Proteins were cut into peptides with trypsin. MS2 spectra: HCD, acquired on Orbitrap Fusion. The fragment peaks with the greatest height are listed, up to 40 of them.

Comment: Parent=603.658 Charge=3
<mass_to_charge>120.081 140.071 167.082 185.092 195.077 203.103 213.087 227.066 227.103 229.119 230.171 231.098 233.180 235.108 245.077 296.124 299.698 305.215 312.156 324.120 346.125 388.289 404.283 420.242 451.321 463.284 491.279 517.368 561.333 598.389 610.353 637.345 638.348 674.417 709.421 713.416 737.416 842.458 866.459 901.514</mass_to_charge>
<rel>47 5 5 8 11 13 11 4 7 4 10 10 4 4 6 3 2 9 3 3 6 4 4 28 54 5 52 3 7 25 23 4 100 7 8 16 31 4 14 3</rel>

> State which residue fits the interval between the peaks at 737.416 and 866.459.
With a residue mass of 129.043, glutamate (E) matches the gap of 129.043.

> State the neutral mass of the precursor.
1807.952 Da [(m/z − 1.00728) × 3].

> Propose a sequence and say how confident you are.
#1 [TMTpro]-DAFVETEDFK[TMTpro]: 0.99

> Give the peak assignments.
120.081,immonium F
203.103,internal ET-CO
213.087,internal ET-H2O
227.066,internal ED-H2O
229.119,internal VE
231.098,internal ET
245.077,internal ED
299.698,y2++
305.215,intact tag
346.125,internal TED
420.242,b1
451.321,y1
463.284,a2
491.279,b2
598.389,y2
610.353,a3
638.348,b3
709.421,a4
713.416,y3
737.416,b4
842.458,y4
866.459,b5

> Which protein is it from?
Sphingomyelin phosphodiesterase 2 (Smpd2, Q9ET64), residues 199 to 208.

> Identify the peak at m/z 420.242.
The peak at m/z 420.242 comes from b1, that is, the first residue (D), charge 1+.